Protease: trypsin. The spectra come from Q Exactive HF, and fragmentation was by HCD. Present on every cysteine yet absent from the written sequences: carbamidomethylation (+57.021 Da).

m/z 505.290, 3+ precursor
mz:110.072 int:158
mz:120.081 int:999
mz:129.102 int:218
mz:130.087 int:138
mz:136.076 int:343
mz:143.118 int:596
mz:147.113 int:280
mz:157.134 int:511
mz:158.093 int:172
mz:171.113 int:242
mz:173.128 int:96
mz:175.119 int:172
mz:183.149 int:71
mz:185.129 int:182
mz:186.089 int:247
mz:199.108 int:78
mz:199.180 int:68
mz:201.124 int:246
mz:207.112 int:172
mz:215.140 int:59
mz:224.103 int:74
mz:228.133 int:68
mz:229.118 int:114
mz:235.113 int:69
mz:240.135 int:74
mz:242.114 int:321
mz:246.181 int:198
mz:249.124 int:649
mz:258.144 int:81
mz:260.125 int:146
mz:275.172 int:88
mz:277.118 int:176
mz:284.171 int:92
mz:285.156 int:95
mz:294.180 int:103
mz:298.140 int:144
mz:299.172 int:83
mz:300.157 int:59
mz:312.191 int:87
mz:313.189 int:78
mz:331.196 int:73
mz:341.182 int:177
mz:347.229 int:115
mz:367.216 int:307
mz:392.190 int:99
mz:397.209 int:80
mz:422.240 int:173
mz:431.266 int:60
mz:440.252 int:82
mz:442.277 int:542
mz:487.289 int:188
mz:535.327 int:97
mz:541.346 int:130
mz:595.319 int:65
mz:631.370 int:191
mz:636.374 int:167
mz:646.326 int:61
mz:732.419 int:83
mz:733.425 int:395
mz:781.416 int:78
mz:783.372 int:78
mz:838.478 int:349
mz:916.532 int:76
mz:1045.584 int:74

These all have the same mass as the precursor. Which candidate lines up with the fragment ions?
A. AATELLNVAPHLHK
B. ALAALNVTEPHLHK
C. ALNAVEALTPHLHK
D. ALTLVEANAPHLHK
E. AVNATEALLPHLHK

Pick C, ALNAVEALTPHLHK. b and y ion matches: 3 for A, 4 for B, 8 for C, 4 for D and 5 for E.

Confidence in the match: near certain
Ions assigned:
- 147.113: y1+ +K
- 284.171: y2+ +H
- 631.370: y5+ +PHL
- 732.419: y6+ +T
- 916.532: y8+ +AL
- 1045.584: y9+ +E
- 185.129: b2+ +AL
- 299.172: b3+ +N
- 129.102: y1-H2O+
- 130.087: y1-NH3+
- 157.134: a2+
- 110.072: imm H